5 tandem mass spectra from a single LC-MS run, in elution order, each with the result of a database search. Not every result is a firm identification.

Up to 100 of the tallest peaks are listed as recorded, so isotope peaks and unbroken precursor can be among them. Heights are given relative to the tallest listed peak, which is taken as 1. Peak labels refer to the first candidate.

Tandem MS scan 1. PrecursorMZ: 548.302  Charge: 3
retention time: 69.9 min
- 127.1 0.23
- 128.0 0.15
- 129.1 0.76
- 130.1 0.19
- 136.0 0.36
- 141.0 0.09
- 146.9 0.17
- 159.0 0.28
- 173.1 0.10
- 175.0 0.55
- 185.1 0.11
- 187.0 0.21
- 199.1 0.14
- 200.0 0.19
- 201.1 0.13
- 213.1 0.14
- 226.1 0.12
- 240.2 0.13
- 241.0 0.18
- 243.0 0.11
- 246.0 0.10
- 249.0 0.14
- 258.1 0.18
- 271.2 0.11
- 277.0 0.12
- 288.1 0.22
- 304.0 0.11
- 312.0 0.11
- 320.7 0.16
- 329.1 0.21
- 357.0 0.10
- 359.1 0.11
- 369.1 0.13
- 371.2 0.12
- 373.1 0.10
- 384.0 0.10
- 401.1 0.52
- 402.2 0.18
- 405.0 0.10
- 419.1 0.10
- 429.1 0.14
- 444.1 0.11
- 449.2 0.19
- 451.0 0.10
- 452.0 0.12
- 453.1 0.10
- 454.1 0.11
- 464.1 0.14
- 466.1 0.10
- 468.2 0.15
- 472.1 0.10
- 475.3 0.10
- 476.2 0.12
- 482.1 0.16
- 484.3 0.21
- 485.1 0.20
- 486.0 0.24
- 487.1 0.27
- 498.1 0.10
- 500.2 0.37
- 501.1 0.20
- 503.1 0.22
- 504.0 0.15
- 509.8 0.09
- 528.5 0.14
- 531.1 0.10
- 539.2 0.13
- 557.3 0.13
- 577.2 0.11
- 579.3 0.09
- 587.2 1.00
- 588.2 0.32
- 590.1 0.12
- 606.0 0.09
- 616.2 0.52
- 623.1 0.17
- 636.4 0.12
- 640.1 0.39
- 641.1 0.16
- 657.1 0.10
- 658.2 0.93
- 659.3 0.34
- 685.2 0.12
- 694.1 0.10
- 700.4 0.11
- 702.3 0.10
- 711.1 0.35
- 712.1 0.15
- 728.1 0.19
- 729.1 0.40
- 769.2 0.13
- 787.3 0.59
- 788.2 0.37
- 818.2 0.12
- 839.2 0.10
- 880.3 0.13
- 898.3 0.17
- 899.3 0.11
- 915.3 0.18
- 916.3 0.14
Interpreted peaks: 175.0: y1, 288.1: y2, 401.1: y3, 500.2: y4, 587.2: y5, 658.2: y6, 787.3: y7, 915.3: y8, 579.3: y10^2, 243.0: b2, 357.0: b3, 486.0: b4, 657.1: b5, 640.1: b5-17, 402.2: y3 M+1, 588.2: y5 M+1, 641.1: b5-17 M+1, 659.3: y6 M+1, 788.2: y7 M+1
Call: KNNEK(+43.01)AQEASVLLR (probable, 90%)
Elemental formula: C68H119N23O24 | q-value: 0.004 | Source protein: Spectrin beta chain, erythrocytic (SPTB, P11277) | Order not shown by the fragments: K1-N2

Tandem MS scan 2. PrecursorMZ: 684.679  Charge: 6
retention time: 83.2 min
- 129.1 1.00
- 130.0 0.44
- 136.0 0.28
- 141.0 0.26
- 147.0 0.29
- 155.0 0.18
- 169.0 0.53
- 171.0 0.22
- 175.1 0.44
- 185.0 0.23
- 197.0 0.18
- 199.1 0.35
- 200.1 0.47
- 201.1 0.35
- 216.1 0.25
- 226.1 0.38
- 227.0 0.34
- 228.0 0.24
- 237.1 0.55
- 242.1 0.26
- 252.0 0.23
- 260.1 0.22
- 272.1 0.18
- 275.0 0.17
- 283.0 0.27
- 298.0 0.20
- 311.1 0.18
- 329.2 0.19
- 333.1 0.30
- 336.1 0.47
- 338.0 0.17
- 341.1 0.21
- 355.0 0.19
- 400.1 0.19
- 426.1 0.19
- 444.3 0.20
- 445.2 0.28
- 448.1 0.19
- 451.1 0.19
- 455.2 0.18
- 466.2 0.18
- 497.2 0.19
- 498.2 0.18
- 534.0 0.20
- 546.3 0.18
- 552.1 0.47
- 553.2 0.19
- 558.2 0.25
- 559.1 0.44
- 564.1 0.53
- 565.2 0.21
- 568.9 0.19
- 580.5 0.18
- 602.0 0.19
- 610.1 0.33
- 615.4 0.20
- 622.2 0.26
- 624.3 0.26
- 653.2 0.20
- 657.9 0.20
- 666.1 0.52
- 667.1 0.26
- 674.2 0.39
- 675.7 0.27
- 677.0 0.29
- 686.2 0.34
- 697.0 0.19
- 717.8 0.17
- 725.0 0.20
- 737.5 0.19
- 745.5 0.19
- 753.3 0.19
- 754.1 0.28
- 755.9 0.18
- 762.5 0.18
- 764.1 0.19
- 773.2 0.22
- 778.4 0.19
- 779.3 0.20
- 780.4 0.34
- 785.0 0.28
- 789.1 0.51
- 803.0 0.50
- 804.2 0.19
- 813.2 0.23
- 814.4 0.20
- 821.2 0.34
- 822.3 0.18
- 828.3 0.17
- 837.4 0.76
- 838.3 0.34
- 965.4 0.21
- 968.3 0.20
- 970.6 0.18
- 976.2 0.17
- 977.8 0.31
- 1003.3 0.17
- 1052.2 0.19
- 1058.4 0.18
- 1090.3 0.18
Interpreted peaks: 147.0: y1, 559.1: y5, 674.2: y6, 837.4: y16^2, 977.8: y19^2, 237.1: b2, 336.1: b3, 169.0: b3^2, 552.1: b5, 341.1: b6^2, 968.3: b9, 129.1: y1-18, 400.1: y3-17, 653.2: a6, 553.2: b5 M+1
Call: VHVSEEGTEPEAM(+15.99)LQVLGPKPALPAGTEDTAKEDAANRK as its M+1 isotope (likely, 65%); alternatively VHVSEEGTEPEAM(+15.99)LQ(+0.98)VLGPKPALPAGTEDTAKEDAANRK (unlikely, 20%)
Deamidation and a 13C precursor both add about 1 Da.
Source protein: Gelsolin (GSN, P06396)

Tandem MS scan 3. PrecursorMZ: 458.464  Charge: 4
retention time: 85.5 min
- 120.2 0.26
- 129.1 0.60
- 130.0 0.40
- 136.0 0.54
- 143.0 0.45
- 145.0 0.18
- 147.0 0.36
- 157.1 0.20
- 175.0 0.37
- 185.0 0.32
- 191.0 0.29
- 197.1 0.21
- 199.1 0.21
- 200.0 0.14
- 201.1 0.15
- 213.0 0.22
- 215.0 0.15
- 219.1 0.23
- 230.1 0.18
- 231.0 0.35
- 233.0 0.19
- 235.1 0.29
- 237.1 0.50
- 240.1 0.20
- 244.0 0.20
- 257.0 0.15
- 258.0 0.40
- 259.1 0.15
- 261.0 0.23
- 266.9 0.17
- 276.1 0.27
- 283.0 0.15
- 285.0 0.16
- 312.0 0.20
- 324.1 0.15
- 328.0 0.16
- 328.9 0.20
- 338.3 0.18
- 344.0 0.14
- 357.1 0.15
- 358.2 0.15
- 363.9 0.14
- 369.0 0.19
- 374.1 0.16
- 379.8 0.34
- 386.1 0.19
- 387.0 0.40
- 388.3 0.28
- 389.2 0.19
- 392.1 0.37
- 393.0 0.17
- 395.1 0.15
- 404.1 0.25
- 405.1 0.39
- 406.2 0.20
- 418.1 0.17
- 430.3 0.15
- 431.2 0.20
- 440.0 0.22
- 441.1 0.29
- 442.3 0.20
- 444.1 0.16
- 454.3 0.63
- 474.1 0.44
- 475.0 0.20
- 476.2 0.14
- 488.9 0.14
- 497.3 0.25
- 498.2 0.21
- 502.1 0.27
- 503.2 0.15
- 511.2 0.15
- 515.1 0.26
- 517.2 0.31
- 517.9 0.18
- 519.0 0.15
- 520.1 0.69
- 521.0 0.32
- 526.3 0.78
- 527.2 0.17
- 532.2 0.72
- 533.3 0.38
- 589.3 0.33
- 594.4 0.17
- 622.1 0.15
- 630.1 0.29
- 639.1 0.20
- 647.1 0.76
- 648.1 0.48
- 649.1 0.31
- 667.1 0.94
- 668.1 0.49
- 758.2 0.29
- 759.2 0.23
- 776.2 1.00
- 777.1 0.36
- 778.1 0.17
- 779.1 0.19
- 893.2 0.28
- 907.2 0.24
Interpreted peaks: 147.0: y1, 418.1: y3, 532.2: y4, 647.1: y5, 776.2: y6, 526.3: y9^2, 276.1: b2, 405.1: b3, 520.1: b4, 244.0: y2-18, 515.1: y4-17, 258.0: b2-18, 502.1: b4-18, 521.0: b4 M+1, 777.1: y6 M+1
Call: KFEDFLGSMEN(+0.98)NRDK (possible, 55%); alternatively KFEDFLGSMENN(+0.98)RDK (possible, 40%)
The site of the modification is ambiguous.
Source protein: Spectrin beta chain, erythrocytic (SPTB, P11277)

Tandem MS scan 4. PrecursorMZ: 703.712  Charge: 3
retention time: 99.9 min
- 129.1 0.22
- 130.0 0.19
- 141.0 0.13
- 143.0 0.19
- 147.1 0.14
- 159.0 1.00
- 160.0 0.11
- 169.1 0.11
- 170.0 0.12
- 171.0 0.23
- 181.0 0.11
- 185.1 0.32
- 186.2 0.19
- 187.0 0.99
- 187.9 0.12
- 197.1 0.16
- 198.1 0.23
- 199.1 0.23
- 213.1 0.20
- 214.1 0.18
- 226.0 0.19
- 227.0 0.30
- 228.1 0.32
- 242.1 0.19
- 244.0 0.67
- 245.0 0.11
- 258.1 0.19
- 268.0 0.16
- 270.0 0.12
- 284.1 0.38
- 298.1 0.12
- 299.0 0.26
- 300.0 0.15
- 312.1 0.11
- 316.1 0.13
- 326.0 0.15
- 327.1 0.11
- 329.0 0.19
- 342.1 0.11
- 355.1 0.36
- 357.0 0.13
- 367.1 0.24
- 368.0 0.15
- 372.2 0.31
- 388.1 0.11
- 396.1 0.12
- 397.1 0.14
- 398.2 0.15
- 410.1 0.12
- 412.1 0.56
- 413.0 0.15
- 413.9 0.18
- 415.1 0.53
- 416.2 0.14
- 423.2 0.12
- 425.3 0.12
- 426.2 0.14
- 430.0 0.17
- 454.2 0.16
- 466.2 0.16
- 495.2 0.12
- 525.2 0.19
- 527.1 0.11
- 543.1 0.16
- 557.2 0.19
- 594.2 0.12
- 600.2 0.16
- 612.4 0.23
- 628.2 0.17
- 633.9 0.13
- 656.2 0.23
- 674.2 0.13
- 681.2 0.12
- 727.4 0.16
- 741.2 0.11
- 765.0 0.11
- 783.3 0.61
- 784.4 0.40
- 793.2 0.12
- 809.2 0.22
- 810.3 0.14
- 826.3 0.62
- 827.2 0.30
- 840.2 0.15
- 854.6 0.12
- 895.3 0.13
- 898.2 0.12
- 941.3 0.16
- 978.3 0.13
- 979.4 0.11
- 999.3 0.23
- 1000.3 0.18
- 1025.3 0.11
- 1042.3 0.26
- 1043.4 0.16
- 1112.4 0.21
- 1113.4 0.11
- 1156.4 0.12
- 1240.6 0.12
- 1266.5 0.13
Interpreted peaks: 147.1: y1, 415.1: y3, 600.2: y5, 941.3: y8, 1042.3: y9, 187.0: b2, 244.0: b3, 430.0: b5, 656.2: b7, 397.1: y3-18, 226.0: b3-18, 412.1: b5-18, 159.0: a2, 543.1: b6 or y4, 727.4: y13^2 or b8, 826.3: y7 or b9, 413.0: b5-18 M+1, 416.2: y3 M+1, 1043.4: y9 M+1
Call: DAGEGLLAVQITDPEGKPK(+43.01)K (likely, 75%); alternatively DAGEGLLAVQITDPEGK(+43.01)PKK (unlikely, 5%)
The site of the modification is ambiguous.

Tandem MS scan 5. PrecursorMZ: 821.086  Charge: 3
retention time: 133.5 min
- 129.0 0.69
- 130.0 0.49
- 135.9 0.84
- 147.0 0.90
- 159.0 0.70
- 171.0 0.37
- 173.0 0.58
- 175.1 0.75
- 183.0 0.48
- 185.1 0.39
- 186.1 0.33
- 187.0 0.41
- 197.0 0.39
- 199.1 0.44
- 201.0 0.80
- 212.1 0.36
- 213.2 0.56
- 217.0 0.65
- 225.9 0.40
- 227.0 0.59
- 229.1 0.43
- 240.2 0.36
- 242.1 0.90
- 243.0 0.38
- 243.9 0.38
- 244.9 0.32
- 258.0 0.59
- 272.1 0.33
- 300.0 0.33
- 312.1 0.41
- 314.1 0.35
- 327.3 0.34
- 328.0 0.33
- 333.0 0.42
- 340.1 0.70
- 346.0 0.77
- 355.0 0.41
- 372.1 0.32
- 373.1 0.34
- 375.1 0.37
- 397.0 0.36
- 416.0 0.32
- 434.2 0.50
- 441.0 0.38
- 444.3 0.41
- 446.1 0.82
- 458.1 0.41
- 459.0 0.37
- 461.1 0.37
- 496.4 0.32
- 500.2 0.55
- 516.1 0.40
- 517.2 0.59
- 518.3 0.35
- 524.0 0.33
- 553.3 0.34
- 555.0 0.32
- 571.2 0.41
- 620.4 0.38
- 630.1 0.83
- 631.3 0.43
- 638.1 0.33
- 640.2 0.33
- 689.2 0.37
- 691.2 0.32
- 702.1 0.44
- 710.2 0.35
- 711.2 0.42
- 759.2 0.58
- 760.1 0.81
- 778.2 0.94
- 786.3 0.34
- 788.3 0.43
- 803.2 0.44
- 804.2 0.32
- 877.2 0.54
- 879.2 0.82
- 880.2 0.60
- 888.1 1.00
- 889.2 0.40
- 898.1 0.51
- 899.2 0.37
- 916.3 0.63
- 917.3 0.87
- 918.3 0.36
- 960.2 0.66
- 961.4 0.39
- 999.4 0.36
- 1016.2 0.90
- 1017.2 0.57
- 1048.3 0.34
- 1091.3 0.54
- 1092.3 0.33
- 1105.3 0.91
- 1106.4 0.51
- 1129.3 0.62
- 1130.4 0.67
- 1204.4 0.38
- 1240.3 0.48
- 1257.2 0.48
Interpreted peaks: no assignments
Call: no peptide assigned

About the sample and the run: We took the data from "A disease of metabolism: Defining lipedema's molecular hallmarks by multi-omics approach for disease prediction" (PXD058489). organism=Homo sapiens. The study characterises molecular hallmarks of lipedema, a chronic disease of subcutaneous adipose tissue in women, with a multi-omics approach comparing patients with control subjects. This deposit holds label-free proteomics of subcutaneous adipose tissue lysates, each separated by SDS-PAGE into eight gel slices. Conditions of this sample: run type: fraction series; material: subcutaneous adipose tissue; fraction: gel slice 1. The digesting enzyme was trypsin. These spectra were measured on Orbitrap Fusion Lumos. MS2 resolution: low (0.5 m/z tolerance).